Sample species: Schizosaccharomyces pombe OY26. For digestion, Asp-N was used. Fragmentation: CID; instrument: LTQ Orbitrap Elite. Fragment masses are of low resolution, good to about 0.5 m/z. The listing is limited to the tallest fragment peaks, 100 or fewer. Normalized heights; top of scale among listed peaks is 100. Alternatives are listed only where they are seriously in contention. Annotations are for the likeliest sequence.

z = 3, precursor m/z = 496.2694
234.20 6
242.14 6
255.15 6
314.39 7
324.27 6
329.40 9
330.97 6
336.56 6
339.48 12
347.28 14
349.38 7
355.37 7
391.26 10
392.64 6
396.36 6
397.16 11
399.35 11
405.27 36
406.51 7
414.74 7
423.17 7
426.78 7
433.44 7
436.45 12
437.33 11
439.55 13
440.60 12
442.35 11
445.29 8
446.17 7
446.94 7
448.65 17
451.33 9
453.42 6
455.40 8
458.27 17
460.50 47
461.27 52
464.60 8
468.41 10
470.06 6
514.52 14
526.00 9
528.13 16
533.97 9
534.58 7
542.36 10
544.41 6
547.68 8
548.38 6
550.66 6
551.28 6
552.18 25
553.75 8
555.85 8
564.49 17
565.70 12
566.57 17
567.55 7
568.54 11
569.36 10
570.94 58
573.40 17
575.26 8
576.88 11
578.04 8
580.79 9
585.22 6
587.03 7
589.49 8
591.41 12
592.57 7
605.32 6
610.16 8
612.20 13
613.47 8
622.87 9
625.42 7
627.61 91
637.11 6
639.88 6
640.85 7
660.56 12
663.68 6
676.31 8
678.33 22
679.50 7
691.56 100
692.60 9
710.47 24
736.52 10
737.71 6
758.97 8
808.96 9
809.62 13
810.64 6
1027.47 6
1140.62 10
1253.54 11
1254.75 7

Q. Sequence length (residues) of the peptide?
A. Length: 14 residues.

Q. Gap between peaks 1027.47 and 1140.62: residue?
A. The interval measures 113.15 and matches leucine or isoleucine (L/I), residue mass 113.08.

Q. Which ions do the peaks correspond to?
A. 234.20 -> y2 +KS; 347.28 -> y3 +I; 460.50 -> y4 +L; 591.41 -> y5 +M; 678.33 -> y6 +S; 458.27 -> y13^3; 710.47 -> b7; 809.62 -> b8 +V; 405.27 -> b8^2; 1027.47 -> b10 +SM; 514.52 -> b10^2; 1140.62 -> b11 +L; 570.94 -> b11^2; 1253.54 -> b12 +I; 627.61 -> b12^2; 691.56 -> b13^2 +K; 461.27 -> b13^3; 442.35 -> y4-18; 573.40 -> y5-18; 679.50 -> y6 iso1; 810.64 -> b8 iso1

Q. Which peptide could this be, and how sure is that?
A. DSSHVALVSMLIKS
Match confidence: almost certain

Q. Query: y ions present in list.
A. y2, y3, y4, y5, y6 and y13.

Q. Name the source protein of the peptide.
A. Proliferating cell nuclear antigen (pcn1, Q03392), residues 41 to 54.

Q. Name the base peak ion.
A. m/z 691.56 represents b13^2, namely the first 13 residues (DSSHVALVSMLIK), charge 2+.